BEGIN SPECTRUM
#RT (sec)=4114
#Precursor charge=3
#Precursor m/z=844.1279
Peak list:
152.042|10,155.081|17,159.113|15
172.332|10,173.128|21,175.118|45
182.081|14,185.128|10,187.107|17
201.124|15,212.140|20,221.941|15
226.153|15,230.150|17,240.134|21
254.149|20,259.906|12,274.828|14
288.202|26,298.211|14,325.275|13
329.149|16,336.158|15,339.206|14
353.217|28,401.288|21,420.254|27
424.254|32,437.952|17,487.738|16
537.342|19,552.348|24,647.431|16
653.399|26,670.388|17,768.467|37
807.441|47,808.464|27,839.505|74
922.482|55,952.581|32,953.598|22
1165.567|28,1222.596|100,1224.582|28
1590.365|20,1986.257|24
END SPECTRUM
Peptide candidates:
* SVTKPGVVAIVGTVGNEDC[Carbamidomethyl]FVILR (high)
Calculated monoisotopic mass: 2529.3625 Da
Share of listed intensity explained: 66%
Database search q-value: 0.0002
Observed mass: 2529.362 Da
Termini: one end was not made by the enzyme
Residues whose order the peaks leave open: S1-V2, T3-V8, V11-V14, N16-E17, F20-V21
Peaks accounted for: 1222.60 (y10), 839.51 (b9), 922.48 (y7), 807.44 (y6), 175.12 (y1), 768.47 (b8), 424.25 (internal-PGVVA), 952.58 (b10), 353.22 (internal-PGVV), 1165.57 (y9), 420.25 (b9++), 288.20 (y2), 173.13 (internal-VT-CO), 401.29 (y3), 254.15 (internal-PGV), 212.14 (internal-TK-H2O), 537.34 (internal-PGVVAI), 155.08 (internal-PG), 230.15 (internal-TK), 187.11 (b2), 647.43 (y5), 226.15 (internal-KP), 201.12 (internal-VT), 159.11 (a2), 185.13 (internal-AI)

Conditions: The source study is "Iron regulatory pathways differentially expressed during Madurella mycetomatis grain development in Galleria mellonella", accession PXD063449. Species sampled: Madurella mycetomatis. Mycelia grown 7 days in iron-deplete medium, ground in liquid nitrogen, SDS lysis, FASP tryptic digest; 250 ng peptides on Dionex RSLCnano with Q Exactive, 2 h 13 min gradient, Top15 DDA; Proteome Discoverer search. Sample conditions: strain: MM55; material: mycelia; treatment: iron limitation; time: 7 days; medium: iron-deplete yeast nitrogen base with glucose and glutamine, pH 6.5; extract: SDS lysate, FASP tryptic digest. Proteins were proteolysed with trypsin. Tandem mass spectra were obtained on Q Exactive by means of HCD fragmentation.